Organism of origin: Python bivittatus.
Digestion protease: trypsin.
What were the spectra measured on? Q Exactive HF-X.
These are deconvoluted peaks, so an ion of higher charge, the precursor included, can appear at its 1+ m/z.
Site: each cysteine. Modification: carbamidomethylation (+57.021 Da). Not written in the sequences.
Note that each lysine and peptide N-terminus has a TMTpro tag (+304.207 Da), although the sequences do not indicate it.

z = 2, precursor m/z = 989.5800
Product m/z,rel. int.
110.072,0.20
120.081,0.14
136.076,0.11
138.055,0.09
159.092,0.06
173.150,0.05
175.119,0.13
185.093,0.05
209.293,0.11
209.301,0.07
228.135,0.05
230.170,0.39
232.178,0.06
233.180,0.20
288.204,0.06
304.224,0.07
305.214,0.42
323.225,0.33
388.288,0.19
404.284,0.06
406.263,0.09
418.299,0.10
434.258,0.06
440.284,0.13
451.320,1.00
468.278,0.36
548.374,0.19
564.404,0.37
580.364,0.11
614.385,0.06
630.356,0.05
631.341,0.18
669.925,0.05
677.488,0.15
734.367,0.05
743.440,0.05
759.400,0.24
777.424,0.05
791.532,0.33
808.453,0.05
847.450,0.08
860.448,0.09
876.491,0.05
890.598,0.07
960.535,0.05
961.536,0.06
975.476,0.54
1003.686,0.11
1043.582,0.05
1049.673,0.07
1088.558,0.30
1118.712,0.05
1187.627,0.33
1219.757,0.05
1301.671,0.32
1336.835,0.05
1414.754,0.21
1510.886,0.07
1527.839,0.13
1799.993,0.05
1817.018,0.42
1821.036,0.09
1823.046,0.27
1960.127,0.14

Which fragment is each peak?
y1 at 451.320, b5 at 975.476, whole tag at 305.214, y2 at 564.404, b1 at 468.278, b7 at 1187.627, y4 at 791.532, b8 at 1301.671, b6 at 1088.558, b3 at 759.400, b9 at 1414.754, b2 at 631.341, y3 at 677.488, b10 at 1527.839, a1 at 440.284, y6 at 1003.686, Y immonium at 136.076, b4 at 860.448, y5 at 890.598, y10 at 1510.886, y7 at 1118.712, NI internal at 228.135, y8 at 1219.757

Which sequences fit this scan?
YYQTDLVNIIK
Match probability: 0.99
Also possible: nothing close

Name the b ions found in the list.
b1, b2, b3, b4, b5, b6, b7, b8, b9 and b10.

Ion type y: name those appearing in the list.
y1, y2, y3, y4, y5, y6, y7, y8 and y10.

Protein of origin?
F-BAR and double SH3 domains protein 2 (FCHSD2, A0A9F5IYV2), residues 169 to 179.